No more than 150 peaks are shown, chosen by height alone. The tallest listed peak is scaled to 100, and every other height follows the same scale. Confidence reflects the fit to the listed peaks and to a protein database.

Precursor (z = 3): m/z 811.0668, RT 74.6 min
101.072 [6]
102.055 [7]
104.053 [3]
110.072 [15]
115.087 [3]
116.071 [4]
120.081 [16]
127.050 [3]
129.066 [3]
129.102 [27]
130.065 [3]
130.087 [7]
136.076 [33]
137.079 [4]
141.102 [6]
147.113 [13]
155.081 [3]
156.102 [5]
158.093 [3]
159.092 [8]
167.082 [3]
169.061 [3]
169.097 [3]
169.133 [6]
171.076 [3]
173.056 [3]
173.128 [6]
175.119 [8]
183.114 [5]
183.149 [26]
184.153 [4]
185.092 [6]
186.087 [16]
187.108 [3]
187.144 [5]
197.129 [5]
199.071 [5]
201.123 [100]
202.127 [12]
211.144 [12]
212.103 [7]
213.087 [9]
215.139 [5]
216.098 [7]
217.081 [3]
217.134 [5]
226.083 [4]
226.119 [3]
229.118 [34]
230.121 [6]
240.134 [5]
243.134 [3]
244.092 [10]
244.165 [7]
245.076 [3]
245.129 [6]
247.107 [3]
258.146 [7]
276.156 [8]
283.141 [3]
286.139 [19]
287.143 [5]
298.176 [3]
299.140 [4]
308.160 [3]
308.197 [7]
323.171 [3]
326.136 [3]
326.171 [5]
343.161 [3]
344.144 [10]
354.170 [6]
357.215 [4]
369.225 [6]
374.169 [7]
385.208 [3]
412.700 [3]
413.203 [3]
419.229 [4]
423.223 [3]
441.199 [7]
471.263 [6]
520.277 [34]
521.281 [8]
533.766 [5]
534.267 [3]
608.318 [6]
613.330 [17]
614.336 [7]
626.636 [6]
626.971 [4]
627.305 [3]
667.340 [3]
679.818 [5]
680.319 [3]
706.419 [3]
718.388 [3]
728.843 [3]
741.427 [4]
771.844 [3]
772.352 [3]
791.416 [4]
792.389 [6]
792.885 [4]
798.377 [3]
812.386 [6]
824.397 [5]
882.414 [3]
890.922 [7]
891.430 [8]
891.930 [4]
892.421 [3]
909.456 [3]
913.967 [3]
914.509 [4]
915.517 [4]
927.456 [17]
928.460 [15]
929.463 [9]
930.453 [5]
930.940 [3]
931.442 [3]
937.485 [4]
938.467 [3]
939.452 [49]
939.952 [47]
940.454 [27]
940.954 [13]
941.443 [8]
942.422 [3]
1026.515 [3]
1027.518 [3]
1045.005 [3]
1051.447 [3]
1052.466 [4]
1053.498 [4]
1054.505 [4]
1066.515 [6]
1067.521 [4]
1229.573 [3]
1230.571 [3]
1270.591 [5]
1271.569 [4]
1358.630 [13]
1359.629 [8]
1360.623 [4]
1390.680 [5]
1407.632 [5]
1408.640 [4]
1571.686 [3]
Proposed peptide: DIDPLPPIYHSEIEYEPFEK (prob. 90%)
Share of listed intensity explained: 58%
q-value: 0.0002
Protein match: ATP-dependent RNA helicase DDX42 (DmRH27, Q9VTC1)
Organism: Drosophila melanogaster
Measured neutral mass: 2430.179 Da
Peak annotations: 102.055: immonium E, 110.072: immonium H, 120.081: immonium F, 129.102: y1-H2O, 130.087: y1-NH3, 136.076: immonium Y, 137.079: immonium Y iso1, 147.113: y1, 183.149: int PL-CO, 184.153: int PL-CO iso1, 185.092: int DP-CO, 199.071: int SE-H2O, 201.123: a2, 202.127: a2 iso1, 211.144: int PL, 213.087: int DP, 215.139: int EI-CO, 217.081: int SE, 217.134: int PF-CO, 229.118: b2, 230.121: b2 iso1, 243.134: int EI, 245.129: int PF, 258.146: y2-H2O, 276.156: y2, 308.197: int PLP, 326.136: b3-H2O, 326.171: int IDP, 344.144: b3, 374.169: int EPF, 413.203: a4, 423.223: y3, 441.199: b4, 471.263: int PPIY, 520.277: y4, 521.281: y4 iso1, 608.318: int PPIYH, 882.414: y14-NH3++, 890.922: y14++, 891.430: y14++ iso1, 891.930: y14++ iso2, 930.453: y15-H2O++, 930.940: y15-NH3++, 931.442: y15-NH3++ iso1, 939.452: y15++, 939.952: y15++ iso1, 940.454: y15++ iso2, 940.954: y15++ iso3, 1054.505: y8, 1270.591: y10, 1407.632: y11, 1408.640: y11 iso1

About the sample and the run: Material from Drosophila melanogaster was analysed. Peptides were produced with trypsin as the protease. The measurements used Q Exactive as the mass spectrometer and HCD for fragmentation.